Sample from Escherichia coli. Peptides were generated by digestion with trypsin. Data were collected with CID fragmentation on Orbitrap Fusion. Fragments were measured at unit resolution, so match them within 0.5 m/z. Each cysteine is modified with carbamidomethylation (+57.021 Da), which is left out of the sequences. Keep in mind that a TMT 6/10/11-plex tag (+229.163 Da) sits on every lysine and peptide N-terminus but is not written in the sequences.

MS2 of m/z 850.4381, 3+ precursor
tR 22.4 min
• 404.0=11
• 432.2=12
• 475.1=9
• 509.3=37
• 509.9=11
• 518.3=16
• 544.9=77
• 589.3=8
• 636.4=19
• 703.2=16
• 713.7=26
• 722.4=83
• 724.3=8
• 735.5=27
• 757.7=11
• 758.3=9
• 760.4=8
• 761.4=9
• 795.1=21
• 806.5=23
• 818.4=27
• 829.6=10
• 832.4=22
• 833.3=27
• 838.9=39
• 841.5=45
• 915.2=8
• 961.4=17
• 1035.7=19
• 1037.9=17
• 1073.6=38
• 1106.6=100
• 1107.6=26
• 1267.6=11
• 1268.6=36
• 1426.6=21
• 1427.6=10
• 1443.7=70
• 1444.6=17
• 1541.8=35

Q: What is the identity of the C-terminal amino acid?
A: R (arginine).

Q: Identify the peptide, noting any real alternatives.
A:
1. PLPVVAQTAPEQQEENNADNR	99%

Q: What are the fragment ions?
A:
  475.1 y4
  589.3 y5
  703.2 y6
  832.4 y7
  961.4 y8
  1443.7 y12
  722.4 y12 2+
  757.7 y13 2+
  636.4 b4
  735.5 b5
  806.5 b6
  1035.7 b8
  518.3 b8 2+
  1106.6 b9
  795.1 b13 2+
  1037.9 b17 2+
  1073.6 b18 2+
  1426.6 y12-NH3
  915.2 b15-H2O 2+
  509.3 a3
  404.0 y3 or b6 2+
  1107.6 b9 isotope
  1427.6 y12-NH3 isotope
  1444.6 y12 isotope

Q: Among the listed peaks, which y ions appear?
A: y4, y5, y6, y7, y8, y12 and y13.